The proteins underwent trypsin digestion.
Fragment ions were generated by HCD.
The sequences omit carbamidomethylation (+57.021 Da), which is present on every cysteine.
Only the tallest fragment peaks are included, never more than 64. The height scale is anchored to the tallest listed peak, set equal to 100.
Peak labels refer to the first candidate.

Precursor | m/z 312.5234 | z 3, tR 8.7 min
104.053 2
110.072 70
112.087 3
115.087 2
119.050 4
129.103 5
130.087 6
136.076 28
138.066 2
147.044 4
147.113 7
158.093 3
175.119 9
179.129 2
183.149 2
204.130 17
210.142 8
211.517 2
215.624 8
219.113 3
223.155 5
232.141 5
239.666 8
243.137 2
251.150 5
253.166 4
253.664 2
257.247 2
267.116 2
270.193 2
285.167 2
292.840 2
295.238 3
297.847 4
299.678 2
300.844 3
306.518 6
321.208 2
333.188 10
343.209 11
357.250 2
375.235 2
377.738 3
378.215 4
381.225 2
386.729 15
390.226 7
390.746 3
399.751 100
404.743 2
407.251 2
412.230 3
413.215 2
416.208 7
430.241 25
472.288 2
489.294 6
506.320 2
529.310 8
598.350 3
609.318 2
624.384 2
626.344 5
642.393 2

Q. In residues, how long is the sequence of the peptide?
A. It contains 8 residues.

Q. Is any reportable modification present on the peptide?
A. No, there is none to report.

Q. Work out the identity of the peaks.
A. 175.12: y1 +R, 232.14: y2 +G, 333.19: y3 +T, 430.24: y4 +P, 215.62: y4++, 529.31: y5 +V, 343.21: y6++ +R, 399.75: y7++ +L, 251.15: b2 +HL, 407.25: b3 +R, 204.13: b3++, 506.32: b4 +V, 253.66: b4++, 381.23: b7++ +PTG, 158.09: y1-NH3, 412.23: y4-H2O, 413.22: y4-NH3, 390.75: y7-H2O++, 390.23: b3-NH3, 489.29: b4-NH3, 223.16: a2, 306.52: p-H2O+++, 270.19: LR internal, 110.07: Imm-H, 112.09: Imm-R-NH3

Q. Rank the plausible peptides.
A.
1. HLRVPTGR [99%]

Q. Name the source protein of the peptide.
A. Zinc finger protein 530 (ZNF530, Q6P9A1), residues 201 to 208.